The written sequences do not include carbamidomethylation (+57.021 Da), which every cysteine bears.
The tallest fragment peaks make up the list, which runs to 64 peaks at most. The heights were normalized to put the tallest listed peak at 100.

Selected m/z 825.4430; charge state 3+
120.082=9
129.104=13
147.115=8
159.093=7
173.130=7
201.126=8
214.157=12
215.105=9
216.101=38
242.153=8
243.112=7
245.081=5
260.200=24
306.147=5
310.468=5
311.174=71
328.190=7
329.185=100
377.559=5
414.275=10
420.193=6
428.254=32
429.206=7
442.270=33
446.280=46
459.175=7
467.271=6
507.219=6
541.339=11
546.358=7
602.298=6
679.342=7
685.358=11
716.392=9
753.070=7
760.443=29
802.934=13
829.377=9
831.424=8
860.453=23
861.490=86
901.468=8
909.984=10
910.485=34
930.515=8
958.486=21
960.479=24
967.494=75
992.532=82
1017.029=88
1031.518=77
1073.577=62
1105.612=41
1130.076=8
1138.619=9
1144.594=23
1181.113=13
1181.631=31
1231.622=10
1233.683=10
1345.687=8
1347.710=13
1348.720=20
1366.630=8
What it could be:
1) ISQLVDVDEKNQLMTTNVWLK - 0.99
Mods: none; Elemental formula: C109H180N28O35S; Monoisotopic mass: 2473.2887 Da; Mass error: +7.5 ppm
Assignments:
120.082=9 "none"
129.104=13 "y_1-H2O"
147.115=8 "y_1"
159.093=7 "Imm-W"
173.130=7 "a_2"
201.126=8 "b_2"
214.157=12 "internal QL-CO"
215.105=9 "internal VD"
216.101=38 "internal SQ"
242.153=8 "internal QL"
243.112=7 "internal NQ"
245.081=5 "internal DE"
260.200=24 "y_2"
306.147=5 "none"
310.468=5 "none"
311.174=71 "b_3-H2O"
328.190=7 "internal LVD"
329.185=100 "b_3"
377.559=5 "none"
414.275=10 "a_4"
420.193=6 "none"
428.254=32 "internal SQLV"
429.206=7 "none"
442.270=33 "b_4"
446.280=46 "y_3"
459.175=7 "internal DVDE"
467.271=6 "none"
507.219=6 "none"
541.339=11 "b_5"
546.358=7 "none"
602.298=6 "none"
679.342=7 "none"
685.358=11 "b_12(2+)"
716.392=9 "none"
753.070=7 "none"
760.443=29 "y_6"
802.934=13 "y_13(2+)"
829.377=9 "none"
831.424=8 "none"
860.453=23 "y_14(2+)"
861.490=86 "y_7"
901.468=8 "y_15-NH3(2+)"
909.984=10 "y_15(2+)"
910.485=34 "none"
930.515=8 "none"
958.486=21 "y_16-H2O(2+)"
960.479=24 "none"
967.494=75 "y_16(2+)"
992.532=82 "y_8"
1017.029=88 "y_17(2+)"
1031.518=77 "none"
1073.577=62 "y_18(2+)"
1105.612=41 "y_9"
1130.076=8 "none"
1138.619=9 "none"
1144.594=23 "none"
1181.113=13 "y_20(2+)"
1181.631=31 "none"
1231.622=10 "none"
1233.683=10 "y_10"
1345.687=8 "none"
1347.710=13 "y_11"
1348.720=20 "y_11 M+1"
1366.630=8 "none"

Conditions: Taxon: Homo sapiens. Digestion of the proteins employed trypsin. The data were collected using HCD fragmentation.